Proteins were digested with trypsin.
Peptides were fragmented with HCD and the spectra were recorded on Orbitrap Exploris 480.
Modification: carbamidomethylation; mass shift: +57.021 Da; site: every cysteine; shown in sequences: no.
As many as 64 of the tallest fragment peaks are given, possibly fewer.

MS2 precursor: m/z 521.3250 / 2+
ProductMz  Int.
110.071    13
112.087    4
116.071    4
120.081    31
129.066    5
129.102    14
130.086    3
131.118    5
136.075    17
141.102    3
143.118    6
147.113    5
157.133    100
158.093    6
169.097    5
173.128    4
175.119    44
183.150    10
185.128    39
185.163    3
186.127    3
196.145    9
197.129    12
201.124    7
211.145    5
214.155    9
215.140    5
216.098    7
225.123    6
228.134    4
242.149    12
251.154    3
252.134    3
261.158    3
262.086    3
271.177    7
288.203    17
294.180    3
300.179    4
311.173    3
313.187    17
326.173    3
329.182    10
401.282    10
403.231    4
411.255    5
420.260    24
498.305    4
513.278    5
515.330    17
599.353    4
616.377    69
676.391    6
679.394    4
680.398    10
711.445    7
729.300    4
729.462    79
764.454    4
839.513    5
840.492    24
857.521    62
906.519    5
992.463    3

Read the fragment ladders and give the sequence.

The precursor m/z of 521.3250 at charge 2+ translates to a neutral mass of 1040.635 Da.

Starting from water plus a proton (19.018), the y series reads from the C-terminus:
y1 175.119: +156.101 = R
y2 288.203: +113.084 = L/I
y3 401.282: +113.079 = L/I
y4 515.330: +114.048 = N
y5 616.377: +101.047 = T
y6 729.462: +113.085 = L/I
y7 857.521: +128.059 = Q
MH+ minus the last y ion: 184.12 = a mass that would fit A + L/I

From the N-terminus, the b series, with one proton (1.007) as its origin:
b2 185.128: +184.121 = a mass that would fit A + L/I
b3 313.187: +128.059 = Q

Partial sequence: (184.121 Da)QLTNLLR. Leu and Ile weigh the same, so both are written L.

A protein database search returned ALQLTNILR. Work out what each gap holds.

184.121 = AL (calculated 184.121)
Peptide mass: 1040.634 Da (calculated).

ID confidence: 99%
Peak identities:
112.087 → immonium R-NH3
157.133 → a2
158.093 → y1-NH3
175.119 → y1
185.128 → b2
197.129 → int LT-H2O
214.155 → int LQ-CO
215.140 → int LT
216.098 → int TN
228.134 → int NI
242.149 → int LQ
271.177 → y2-NH3
288.203 → y2
300.179 → y5-NH3^2+
311.173 → int LTN-H2O
313.187 → b3
329.182 → int LTN
401.282 → y3
420.260 → y7-H2O^2+
498.305 → y4-NH3
515.330 → y4
599.353 → y5-NH3
616.377 → y5
711.445 → y6-H2O
729.462 → y6
839.513 → y7-H2O
840.492 → y7-NH3
857.521 → y7